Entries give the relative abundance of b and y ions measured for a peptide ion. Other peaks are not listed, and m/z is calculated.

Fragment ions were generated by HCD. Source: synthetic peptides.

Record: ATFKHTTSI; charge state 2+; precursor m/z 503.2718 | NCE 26
132.102 = 24.23 = y_1
173.092 = 51.71 = b_2
219.134 = 100.00 = y_2
320.182 = 16.69 = y_3
343.685 = 8.78 = b_6 2+
394.208 = 39.65 = b_7 2+
417.229 = 76.86 = y_7 2+
421.229 = 6.02 = y_4
437.725 = 82.03 = b_8 2+
467.753 = 74.17 = y_8 2+
558.288 = 24.45 = y_5
585.314 = 12.99 = b_5
686.362 = 61.96 = b_6
686.383 = 61.96 = y_6
787.410 = 55.86 = b_7
833.452 = 90.23 = y_7
874.442 = 21.12 = b_8
934.499 = 7.25 = y_8

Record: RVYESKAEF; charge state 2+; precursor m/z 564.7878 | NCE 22
166.086 = 3.28 = y_1
256.177 = 0.94 = b_2
295.129 = 7.60 = y_2
366.166 = 6.25 = y_3
382.208 = 2.03 = b_6 2+
417.727 = 8.24 = b_7 2+
419.240 = 1.86 = b_3
482.248 = 100.00 = b_8 2+
494.261 = 1.49 = y_4
548.283 = 12.71 = b_4
581.293 = 6.51 = y_5
635.315 = 5.30 = b_5
763.410 = 16.11 = b_6
834.447 = 14.29 = b_7
963.489 = 0.67 = b_8

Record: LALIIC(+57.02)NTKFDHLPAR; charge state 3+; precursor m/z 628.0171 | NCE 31
175.119 = 9.13 = y_1
185.128 = 45.53 = b_2
246.156 = 1.21 = y_2
297.180 = 3.62 = y_5 2+
298.213 = 37.62 = b_3
343.209 = 33.03 = y_3
411.297 = 6.84 = b_4
428.227 = 1.04 = y_7 2+
456.293 = 10.75 = y_4
492.275 = 2.01 = y_8 2+
542.799 = 2.71 = y_9 2+
593.352 = 26.59 = y_5
599.820 = 11.25 = y_10 2+
679.835 = 65.87 = y_11 2+
708.379 = 9.86 = y_6
736.377 = 100.00 = y_12 2+
792.919 = 48.85 = y_13 2+
849.461 = 38.28 = y_14 2+
855.447 = 21.13 = y_7
884.980 = 19.07 = y_15 2+
983.542 = 8.58 = y_8
1084.590 = 5.79 = y_9
1198.633 = 7.67 = y_10
1289.692 = 0.66 = b_11
1358.663 = 8.22 = y_11
1471.747 = 2.65 = y_12

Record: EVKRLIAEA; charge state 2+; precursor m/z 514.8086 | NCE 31
219.098 = 38.06 = y_2
229.118 = 17.58 = b_2
290.135 = 31.69 = y_3
400.753 = 29.35 = y_7 2+
450.287 = 31.42 = y_8 2+
470.285 = 60.16 = b_8 2+
626.398 = 21.88 = b_5
672.404 = 49.56 = y_6
739.482 = 61.47 = b_6
800.499 = 100.00 = y_7
810.520 = 96.97 = b_7
939.562 = 41.53 = b_8

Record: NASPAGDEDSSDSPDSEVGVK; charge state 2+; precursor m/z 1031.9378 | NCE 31
147.113 = 17.05 = y_1
186.087 = 52.20 = b_2
273.119 = 15.34 = b_3
303.203 = 35.01 = y_3
402.271 = 29.17 = y_4
531.314 = 6.79 = y_5
618.346 = 29.96 = y_6
733.373 = 5.60 = y_7
742.300 = 4.38 = b_8
830.425 = 46.92 = y_8
895.882 = 100.00 = y_18 2+
917.457 = 49.27 = y_9
939.398 = 16.08 = y_19 2+
1119.516 = 24.01 = y_11
1206.548 = 34.23 = y_12
1321.575 = 29.74 = y_13
1450.618 = 15.04 = y_14
1565.645 = 11.47 = y_15
1622.666 = 31.69 = y_16
1693.703 = 11.76 = y_17
1790.756 = 15.97 = y_18

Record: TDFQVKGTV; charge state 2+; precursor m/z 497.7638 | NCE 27
118.086 = 23.05 = y_1
217.082 = 96.19 = b_2
219.134 = 7.04 = y_2
316.192 = 2.73 = y_6 2+
364.150 = 16.77 = b_3
389.727 = 59.13 = y_7 2+
404.250 = 45.09 = y_4
447.240 = 1.58 = y_8 2+
492.209 = 14.58 = b_4
503.319 = 75.59 = y_5
591.277 = 10.10 = b_5
631.377 = 49.05 = y_6
776.394 = 10.95 = b_7
778.446 = 100.00 = y_7
877.441 = 21.11 = b_8
893.473 = 17.54 = y_8

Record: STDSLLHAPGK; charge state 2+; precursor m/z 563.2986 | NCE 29
147.113 = 12.09 = y_1
189.087 = 38.57 = b_2
204.134 = 12.71 = y_2
301.187 = 100.00 = y_3
304.114 = 16.06 = b_3
368.229 = 2.98 = y_7 2+
372.224 = 49.02 = y_4
391.146 = 17.43 = b_4
411.745 = 17.11 = y_8 2+
469.259 = 37.84 = y_9 2+
504.230 = 11.04 = b_5
509.283 = 48.88 = y_5
519.783 = 29.37 = y_10 2+
617.314 = 7.38 = b_6
622.367 = 53.22 = y_6
735.451 = 20.83 = y_7
754.373 = 25.71 = b_7
822.483 = 30.88 = y_8
825.410 = 42.65 = b_8
922.463 = 2.35 = b_9
937.510 = 69.82 = y_9
979.484 = 6.93 = b_10
1038.558 = 1.70 = y_10

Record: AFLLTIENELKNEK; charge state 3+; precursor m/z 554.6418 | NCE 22
147.113 = 0.48 = y_1
219.113 = 29.71 = b_2
316.192 = 0.24 = y_5 2+
332.197 = 15.78 = b_3
390.198 = 0.70 = y_3
437.735 = 0.75 = y_7 2+
445.281 = 3.03 = b_4
502.256 = 2.80 = y_8 2+
518.293 = 0.30 = y_4
546.329 = 1.21 = b_5
558.798 = 10.48 = y_9 2+
609.322 = 49.78 = y_10 2+
631.377 = 0.47 = y_5
665.864 = 65.53 = y_11 2+
693.885 = 0.09 = b_12 2+
722.406 = 100.00 = y_12 2+
760.420 = 0.07 = y_6
795.940 = 4.34 = y_13 2+
1003.505 = 0.99 = y_8
1116.589 = 0.25 = y_9
1217.637 = 0.25 = y_10

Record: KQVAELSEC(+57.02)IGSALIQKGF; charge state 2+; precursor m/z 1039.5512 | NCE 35
166.086 = 1.86 = y_1
223.108 = 4.58 = y_2
257.161 = 44.71 = b_2
351.203 = 100.00 = y_3
356.229 = 29.23 = b_3
427.266 = 22.23 = b_4
479.261 = 36.59 = y_4
523.253 = 6.73 = b_9 2+
556.309 = 26.70 = b_5
579.795 = 4.85 = b_10 2+
592.345 = 16.84 = y_5
608.306 = 5.02 = b_11 2+
651.822 = 6.39 = b_12 2+
669.393 = 31.50 = b_6
705.429 = 10.67 = y_6
743.882 = 4.94 = b_14 2+
756.425 = 13.96 = b_7
776.466 = 6.26 = y_7
826.422 = 2.73 = y_15 2+
863.499 = 5.68 = y_8
885.468 = 16.31 = b_8
920.520 = 18.16 = y_9
957.012 = 7.84 = b_18 2+
1033.604 = 4.53 = y_10
1045.498 = 16.83 = b_9
1158.582 = 13.21 = b_10
1193.635 = 5.25 = y_11
1215.604 = 4.45 = b_11
1302.636 = 4.38 = b_12
1322.677 = 3.20 = y_12
1373.673 = 10.10 = b_13
1409.709 = 7.72 = y_13
1486.757 = 8.35 = b_14
1522.793 = 3.99 = y_14
1599.841 = 3.21 = b_15

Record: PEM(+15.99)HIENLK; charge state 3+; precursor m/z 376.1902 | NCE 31
147.113 = 95.02 = y_1
227.103 = 24.79 = b_2
256.102 = 27.27 = b_4 2+
260.197 = 33.30 = y_2
308.687 = 13.62 = y_5 2+
312.644 = 8.99 = b_5 2+
374.138 = 31.67 = b_3
374.240 = 37.08 = y_3
377.165 = 34.72 = b_6 2+
377.216 = 61.33 = y_6 2+
434.187 = 59.23 = b_7 2+
450.734 = 13.84 = y_7 2+
503.282 = 100.00 = y_4
511.197 = 69.63 = b_4
515.255 = 13.93 = y_8 2+
616.366 = 73.73 = y_5
624.281 = 13.64 = b_5
753.425 = 26.20 = y_6
867.367 = 15.82 = b_7

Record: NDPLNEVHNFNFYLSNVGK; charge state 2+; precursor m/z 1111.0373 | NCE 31
147.113 = 13.23 = y_1
204.134 = 82.42 = y_2
230.077 = 22.46 = b_2
303.203 = 43.70 = y_3
327.130 = 36.72 = b_3
417.246 = 36.94 = y_4
440.214 = 16.52 = b_4
504.278 = 85.11 = y_5
554.257 = 7.89 = b_5
617.362 = 34.52 = y_6
647.794 = 15.11 = b_11 2+
683.299 = 41.94 = b_6
720.357 = 13.73 = y_12 2+
721.328 = 27.37 = b_12 2+
769.891 = 2.33 = y_13 2+
780.425 = 25.37 = y_7
782.368 = 23.83 = b_7
802.860 = 8.29 = b_13 2+
859.402 = 4.46 = b_14 2+
891.434 = 20.74 = y_15 2+
919.427 = 23.05 = b_8
927.493 = 13.09 = y_8
947.976 = 3.26 = y_16 2+
996.502 = 100.00 = y_17 2+
1009.474 = 2.60 = b_17 2+
1033.470 = 13.02 = b_9
1041.536 = 17.44 = y_9
1054.016 = 5.69 = y_18 2+
1180.538 = 12.66 = b_10
1188.605 = 20.67 = y_10
1294.581 = 14.22 = b_11
1302.648 = 35.69 = y_11
1439.707 = 51.27 = y_12
1441.650 = 25.78 = b_12
1538.775 = 17.71 = y_13
1604.713 = 12.20 = b_13
1667.818 = 4.48 = y_14
1717.797 = 7.01 = b_14
1781.861 = 7.68 = y_15
1804.829 = 3.35 = b_15
1918.872 = 4.48 = b_16

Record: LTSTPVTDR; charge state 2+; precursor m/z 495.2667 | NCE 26
175.119 = 5.44 = y_1
215.139 = 37.21 = b_2
294.161 = 21.04 = y_5 2+
344.685 = 3.52 = y_6 2+
391.194 = 4.42 = y_3
403.219 = 2.73 = b_4
438.725 = 0.87 = y_8 2+
490.262 = 3.18 = y_4
587.315 = 80.42 = y_5
688.362 = 14.78 = y_6
775.394 = 100.00 = y_7
876.442 = 20.78 = y_8

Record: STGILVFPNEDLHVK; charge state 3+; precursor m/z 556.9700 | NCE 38
147.113 = 24.90 = y_1
189.087 = 50.24 = b_2
246.108 = 38.55 = b_3
246.181 = 26.25 = y_2
359.193 = 31.30 = b_4
370.701 = 0.78 = y_6 2+
383.240 = 53.03 = y_3
427.722 = 2.46 = y_7 2+
472.277 = 15.10 = b_5
476.248 = 100.00 = y_8 2+
496.324 = 39.89 = y_4
549.783 = 19.25 = y_9 2+
571.345 = 3.74 = b_6
611.351 = 19.84 = y_5
740.394 = 19.86 = y_6
854.437 = 39.55 = y_7
951.489 = 84.23 = y_8
1098.558 = 27.83 = y_9
1197.626 = 5.84 = y_10
1310.710 = 1.16 = y_11

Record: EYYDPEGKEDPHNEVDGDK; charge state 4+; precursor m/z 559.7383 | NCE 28
147.113 = 2.53 = y_1
262.140 = 0.32 = y_2
293.113 = 1.73 = b_2
319.161 = 4.85 = y_3
434.188 = 0.86 = y_4
457.204 = 6.02 = y_8 2+
480.551 = 0.95 = y_13 3+
505.731 = 100.00 = y_9 2+
523.566 = 0.31 = y_14 3+
533.257 = 1.78 = y_5
555.917 = 40.23 = y_15 3+
571.203 = 0.40 = b_4
594.259 = 14.37 = y_16 3+
627.765 = 1.11 = y_11 2+
648.613 = 11.30 = y_17 3+
662.299 = 1.57 = y_6
702.968 = 0.67 = y_18 3+
720.323 = 4.55 = y_13 2+
776.342 = 7.24 = y_7
784.845 = 2.33 = y_14 2+
833.371 = 6.49 = y_15 2+
890.885 = 0.50 = y_16 2+
913.401 = 0.71 = y_8
1010.454 = 1.37 = y_9